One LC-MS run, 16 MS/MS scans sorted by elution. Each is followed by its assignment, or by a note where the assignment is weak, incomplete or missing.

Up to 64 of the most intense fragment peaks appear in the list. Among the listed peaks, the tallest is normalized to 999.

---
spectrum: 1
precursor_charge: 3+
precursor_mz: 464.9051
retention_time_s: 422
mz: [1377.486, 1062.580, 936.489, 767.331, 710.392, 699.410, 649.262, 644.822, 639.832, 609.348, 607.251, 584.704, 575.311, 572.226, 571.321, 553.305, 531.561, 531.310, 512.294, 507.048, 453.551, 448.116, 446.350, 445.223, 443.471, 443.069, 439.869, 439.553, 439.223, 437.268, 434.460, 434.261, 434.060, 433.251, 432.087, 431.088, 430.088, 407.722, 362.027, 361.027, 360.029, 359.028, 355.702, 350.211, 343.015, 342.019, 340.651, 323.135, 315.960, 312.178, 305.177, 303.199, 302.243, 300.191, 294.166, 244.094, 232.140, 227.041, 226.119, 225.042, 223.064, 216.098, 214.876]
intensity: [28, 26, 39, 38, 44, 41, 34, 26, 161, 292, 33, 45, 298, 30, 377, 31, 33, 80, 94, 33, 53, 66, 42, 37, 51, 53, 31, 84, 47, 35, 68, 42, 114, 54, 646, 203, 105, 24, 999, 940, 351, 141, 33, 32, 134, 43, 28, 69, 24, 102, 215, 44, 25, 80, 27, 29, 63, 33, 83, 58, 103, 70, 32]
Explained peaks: y2 +HR (312.178); y3 +K[Lactyl] (512.294); y4 +P (609.348); y4++ (305.177); y5 +T (710.392); y5++ (355.702); y7 +PE (936.489); y9++ +GR (575.311); y10++ +E (639.832); b2 +NE (244.094); y2-H2O (294.166); b7-NH3 (767.331); a2 (216.098)
Best hit: NEGRPETPK[Lactyl]HR (fair, 75%)

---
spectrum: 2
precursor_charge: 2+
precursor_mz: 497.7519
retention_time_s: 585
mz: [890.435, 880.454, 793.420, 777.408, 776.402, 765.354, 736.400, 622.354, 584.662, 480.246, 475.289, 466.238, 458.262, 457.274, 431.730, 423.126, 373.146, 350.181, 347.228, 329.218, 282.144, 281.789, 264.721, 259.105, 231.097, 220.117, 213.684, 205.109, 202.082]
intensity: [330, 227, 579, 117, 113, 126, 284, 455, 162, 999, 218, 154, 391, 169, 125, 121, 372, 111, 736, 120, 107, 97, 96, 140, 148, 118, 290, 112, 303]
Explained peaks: y2 +K[Lactyl]K (347.228); y3 +Q (475.289); y4 +F (622.354); y5 +N (736.400); y6 +G (793.420); y7 +S (880.454); b2 +NS (202.082); b3 +G (259.105); b4 +N (373.146); y2-H2O (329.218); y3-H2O (457.274); y3-NH3 (458.262); y6-NH3 (776.402); y7-H2O++ (431.730)
Best hit: NSGNFQK[Lactyl]K (tentative, 60%); else NSGNFQKK[Lactyl] (speculative, 25%)

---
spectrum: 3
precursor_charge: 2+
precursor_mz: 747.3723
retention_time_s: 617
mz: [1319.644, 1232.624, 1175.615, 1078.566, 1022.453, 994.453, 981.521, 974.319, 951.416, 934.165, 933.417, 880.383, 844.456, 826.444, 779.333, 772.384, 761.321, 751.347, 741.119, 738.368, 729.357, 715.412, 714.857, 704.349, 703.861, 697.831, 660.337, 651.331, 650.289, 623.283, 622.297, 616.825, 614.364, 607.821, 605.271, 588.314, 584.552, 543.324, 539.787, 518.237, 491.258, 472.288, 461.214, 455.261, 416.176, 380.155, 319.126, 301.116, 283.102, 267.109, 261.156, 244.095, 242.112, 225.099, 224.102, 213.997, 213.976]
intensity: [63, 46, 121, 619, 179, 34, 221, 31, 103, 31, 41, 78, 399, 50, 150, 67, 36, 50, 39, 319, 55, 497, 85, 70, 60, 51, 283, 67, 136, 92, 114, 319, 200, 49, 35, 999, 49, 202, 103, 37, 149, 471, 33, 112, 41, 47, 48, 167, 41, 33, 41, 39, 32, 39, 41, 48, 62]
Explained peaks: y3 +PK[Lactyl]R (472.288); y4 +A (543.324); y5 +A (614.364); y6 +T (715.412); y7 +E (844.456); y8 +H (981.521); y8++ (491.258); y9 +P (1078.566); y9++ (539.787); y10 +P (1175.615); y10++ (588.314); y11 +G (1232.624); y11++ (616.825); y12++ +S (660.337); y13++ +S (703.861); b4 (319.126); b5 +P (416.176); b7 +PH (650.289); b8 +E (779.333); b9 +T (880.383); b10 +A (951.416); b11 +A (1022.453); b13 +PK[Lactyl] (1319.644); y3-NH3 (455.261); y7-H2O (826.444); y11-H2O++ (607.821); y12-H2O++ (651.331); b3-H2O (244.095); b4-H2O (301.116); b8-H2O (761.321); b10-H2O (933.417); a7 (622.297); p-H2O++ (738.368); internal SGP-H2O (224.102); internal SGP (242.112); internal HE (267.109); internal PPHE (461.214)
Best hit: SSSGPPHETAAPK[Lactyl]R (fair, 75%)

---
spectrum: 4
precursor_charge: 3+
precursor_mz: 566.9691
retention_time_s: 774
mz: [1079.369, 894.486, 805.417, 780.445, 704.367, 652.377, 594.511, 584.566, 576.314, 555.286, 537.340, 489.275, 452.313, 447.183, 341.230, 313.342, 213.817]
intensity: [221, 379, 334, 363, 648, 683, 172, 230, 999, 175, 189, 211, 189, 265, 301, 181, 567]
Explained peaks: y3 +K[Lactyl]NR (489.275); y4 +S (576.314); y5 +Q (704.367); y6 +T (805.417); b3 +ALR (341.230); b5 +PV (537.340); b6 +D (652.377); b7 +Q (780.445); b8 +N (894.486)
Best hit: ALRPVDQNTQSK[Lactyl]NR (good, 90%)

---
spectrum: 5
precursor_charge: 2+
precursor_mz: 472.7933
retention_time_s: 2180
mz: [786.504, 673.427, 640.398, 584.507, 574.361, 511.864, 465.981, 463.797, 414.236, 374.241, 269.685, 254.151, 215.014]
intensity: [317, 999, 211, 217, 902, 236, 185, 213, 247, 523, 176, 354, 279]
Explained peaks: y3 +NLK (374.241); y4 +K[Lactyl] (574.361); y5 +V (673.427); y6 +I (786.504); b3-H2O (254.151); internal VK[Lactyl]N (414.236)
Best hit: ASIVK[Lactyl]NLK (good, 90%)

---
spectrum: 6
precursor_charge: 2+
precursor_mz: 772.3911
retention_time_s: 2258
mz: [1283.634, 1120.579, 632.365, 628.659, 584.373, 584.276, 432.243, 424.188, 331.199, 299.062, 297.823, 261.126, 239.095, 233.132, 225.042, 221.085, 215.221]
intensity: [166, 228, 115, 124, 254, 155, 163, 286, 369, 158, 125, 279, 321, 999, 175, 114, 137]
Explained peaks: y3 +PSK (331.199); y4 +T (432.243); y5 +K[Lactyl] (632.365); y10 (1120.579); y11 +Y (1283.634); b2 +M[Oxidation]I (261.126); b3 +Y (424.188); a2 (233.132)
Best hit: M[Oxidation]IYSSSNLK[Lactyl]TPSK (tentative, 40%)

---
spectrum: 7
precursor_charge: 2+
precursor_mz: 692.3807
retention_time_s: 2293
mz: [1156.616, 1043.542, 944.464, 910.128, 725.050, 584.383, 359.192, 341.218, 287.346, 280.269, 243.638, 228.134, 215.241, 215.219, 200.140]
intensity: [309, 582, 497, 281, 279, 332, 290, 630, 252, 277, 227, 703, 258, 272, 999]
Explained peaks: y3 +PDK (359.192); y7 (944.464); y8 +V (1043.542); y9 +I (1156.616); b2 +NL (228.134); b3 +I (341.218); a2 (200.140)
Best hit: NLIVK[Lactyl]QEQPDK (tentative, 40%)

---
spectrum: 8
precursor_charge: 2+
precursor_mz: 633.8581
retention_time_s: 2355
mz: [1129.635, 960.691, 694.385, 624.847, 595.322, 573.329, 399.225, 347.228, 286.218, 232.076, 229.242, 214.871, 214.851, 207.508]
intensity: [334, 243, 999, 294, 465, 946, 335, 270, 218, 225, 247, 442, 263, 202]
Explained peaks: y3 +SLK (347.228); y5 +PE (573.329); y10 (1129.635); b5 (595.322); b6 +V (694.385); p-H2O++ (624.847)
Best hit: HGSK[Lactyl]LVPESLK (tentative, 40%)

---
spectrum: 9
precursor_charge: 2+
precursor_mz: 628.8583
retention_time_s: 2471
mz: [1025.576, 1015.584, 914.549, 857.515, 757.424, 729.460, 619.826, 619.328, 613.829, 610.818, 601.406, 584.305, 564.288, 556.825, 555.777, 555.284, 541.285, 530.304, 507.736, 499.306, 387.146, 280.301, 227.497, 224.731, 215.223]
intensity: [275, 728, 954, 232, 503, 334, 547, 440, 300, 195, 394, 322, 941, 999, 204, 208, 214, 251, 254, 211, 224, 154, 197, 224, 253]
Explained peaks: y4 (601.406); y5 +Q (729.460); y7 +GA (857.515); y8 +G (914.549); y9 +T (1015.584); y10++ +P (556.825)
Best hit: GSPTGGAQLLK[Lactyl]R (good, 85%)

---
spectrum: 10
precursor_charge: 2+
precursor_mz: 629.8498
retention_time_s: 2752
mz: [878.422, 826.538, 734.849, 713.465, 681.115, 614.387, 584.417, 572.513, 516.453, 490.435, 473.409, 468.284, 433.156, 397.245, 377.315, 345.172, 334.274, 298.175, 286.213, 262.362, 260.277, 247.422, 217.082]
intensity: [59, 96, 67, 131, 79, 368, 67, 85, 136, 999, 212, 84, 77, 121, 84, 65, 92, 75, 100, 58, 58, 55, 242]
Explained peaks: y5 (614.387); y7 +IV (826.538); b2 +SE (217.082); b4 +SE (433.156); internal VPK[Lactyl] (397.245); internal PK[Lactyl]VA (468.284)
Best hit: SESEIVPK[Lactyl]VAK (speculative, 35%)

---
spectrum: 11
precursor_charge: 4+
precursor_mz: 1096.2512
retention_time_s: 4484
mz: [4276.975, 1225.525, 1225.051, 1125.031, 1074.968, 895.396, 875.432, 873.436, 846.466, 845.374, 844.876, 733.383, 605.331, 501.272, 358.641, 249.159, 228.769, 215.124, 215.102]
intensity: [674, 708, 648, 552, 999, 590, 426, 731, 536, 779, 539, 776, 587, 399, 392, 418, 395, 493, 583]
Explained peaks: y8 (873.436); y15++ (844.876); y16++ +T (895.396); y19++ +TEE (1074.968); y22++ +SNV (1225.051); b4 (605.331); b5 +Q (733.383); b6 +I (846.466); a2 (249.159); y15++ M+1 (845.374)
Best hit: YIQK[Lactyl]QISYNYSDLDQSNVTEETPEGEEHHPVADTENK at M+2 (speculative, 30%); else YIQK[Lactyl]QISYNYSDLDQSN[Deamidated]VTEETPEGEEHHPVADTENK at M+1 (speculative, 5%)

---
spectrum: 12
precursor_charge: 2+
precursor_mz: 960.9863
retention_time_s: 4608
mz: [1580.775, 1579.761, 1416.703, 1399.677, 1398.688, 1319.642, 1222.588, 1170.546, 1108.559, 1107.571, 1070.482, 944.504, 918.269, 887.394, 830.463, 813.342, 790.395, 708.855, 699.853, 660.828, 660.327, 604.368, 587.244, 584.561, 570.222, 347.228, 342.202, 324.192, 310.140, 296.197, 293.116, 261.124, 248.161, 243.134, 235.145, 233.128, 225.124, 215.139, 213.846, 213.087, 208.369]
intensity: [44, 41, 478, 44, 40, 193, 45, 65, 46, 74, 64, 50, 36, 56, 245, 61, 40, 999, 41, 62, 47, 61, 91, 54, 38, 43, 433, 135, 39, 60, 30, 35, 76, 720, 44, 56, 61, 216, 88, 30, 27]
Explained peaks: y2 +TK (248.161); y3 +V (347.228); y5 +GK[Lactyl] (604.368); y7 +PE (830.463); y8 +N (944.504); y9 +Y (1107.571); y10 +D (1222.588); y11 +P (1319.642); y11++ (660.327); y12 +P (1416.703); y12++ (708.855); y13 +Y (1579.761); y13++ (790.395); b2 +EL (243.134); b3 +V (342.202); y12-H2O (1398.688); y12-NH3 (1399.677); y12-H2O++ (699.853); b2-H2O (225.124); b3-H2O (324.192); b10-H2O (1170.546); a2 (215.139); internal PD (213.087); internal YP-CO (233.128); internal YP (261.124); internal PPD (310.140); internal PPDYN (587.244); y11++ M+1 (660.828); y13 M+1 (1580.775)
Best hit: ELVYPPDYNPEGK[Lactyl]VTK (fair, 75%)

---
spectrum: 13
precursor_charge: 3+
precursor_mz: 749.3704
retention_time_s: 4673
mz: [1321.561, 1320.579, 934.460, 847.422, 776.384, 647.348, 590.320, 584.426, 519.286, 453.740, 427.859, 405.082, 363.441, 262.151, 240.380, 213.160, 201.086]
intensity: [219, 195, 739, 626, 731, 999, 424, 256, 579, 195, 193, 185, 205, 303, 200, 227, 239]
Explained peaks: y2 +SR (262.151); y4 +GK[Lactyl] (519.286); y5 +A (590.320); y6 +G (647.348); y7 +E (776.384); y8 +A (847.422); y9 +S (934.460); internal AE (201.086)
Best hit: GPADSLSTAAGAAELSAEGAGK[Lactyl]SR (tentative, 40%)

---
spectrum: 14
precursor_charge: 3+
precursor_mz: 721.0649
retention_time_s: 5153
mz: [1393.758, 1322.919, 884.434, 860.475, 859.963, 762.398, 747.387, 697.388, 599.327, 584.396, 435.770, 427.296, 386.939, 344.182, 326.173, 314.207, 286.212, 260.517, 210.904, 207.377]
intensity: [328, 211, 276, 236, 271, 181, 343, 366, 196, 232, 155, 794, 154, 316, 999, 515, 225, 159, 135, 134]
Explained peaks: y6 (747.387); y7 +H (884.434); y10++ +LTV (599.327); y12 +PV (1393.758); y12++ (697.388); y15++ +PVE (859.963); b3 +LTE (344.182); b3-H2O (326.173); internal VLT (314.207)
Best hit: LTEVPVEPVLTVHPESK[Lactyl]SK (speculative, 35%)

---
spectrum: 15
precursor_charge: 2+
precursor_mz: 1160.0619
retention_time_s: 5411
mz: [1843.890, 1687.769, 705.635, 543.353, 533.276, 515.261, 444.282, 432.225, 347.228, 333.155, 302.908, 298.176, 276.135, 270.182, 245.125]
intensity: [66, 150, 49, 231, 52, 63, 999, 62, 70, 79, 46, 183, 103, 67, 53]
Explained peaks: y2 +K[Lactyl]K (347.228); y3 +P (444.282); y4 +V (543.353); y14 (1687.769); y16 +GV (1843.890); b5 (533.276); b5-H2O (515.261); internal PK[Lactyl]-CO (270.182); internal FQ (276.135); internal PK[Lactyl] (298.176); internal FQG (333.155); internal FQGV (432.225)
Best hit: VTFQGVGDEEDEDEIIVPK[Lactyl]K (tentative, 40%)

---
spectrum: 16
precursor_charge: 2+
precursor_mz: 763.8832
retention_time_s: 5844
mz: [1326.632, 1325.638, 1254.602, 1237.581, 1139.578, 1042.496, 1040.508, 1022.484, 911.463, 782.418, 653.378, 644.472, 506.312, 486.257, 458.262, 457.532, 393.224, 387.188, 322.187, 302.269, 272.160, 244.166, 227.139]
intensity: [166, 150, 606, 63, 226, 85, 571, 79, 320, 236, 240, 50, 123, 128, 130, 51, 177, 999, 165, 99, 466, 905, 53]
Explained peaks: y2 +FR (322.187); y3 +A (393.224); y4 +L (506.312); y5 +F (653.378); y6 +E (782.418); y7 +E (911.463); y8 +E (1040.508); y9 +V (1139.578); y10 +D (1254.602); y11 +A (1325.638); b2 +K[Lactyl]A (272.160); b3 +D (387.188); b4 +V (486.257); y8-H2O (1022.484); y10-NH3 (1237.581); a2 (244.166); a4 (458.262); y11 M+1 (1326.632)
Best hit: K[Lactyl]ADVEEEFLAFR at M+1 (good, 90%)

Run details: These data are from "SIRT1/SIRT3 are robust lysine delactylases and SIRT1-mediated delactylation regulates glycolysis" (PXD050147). The analysed material came from Homo sapiens. Conditions of this sample: strain: HepG2; material: cells; health: hepatoblastoma; genotype: SIRT1 knockout; extract: lysine lactylation peptide enrichment (pan anti-Kla). Proteolytic enzyme: trypsin. Acquisition details: instrument Q Exactive HF, fragmentation HCD.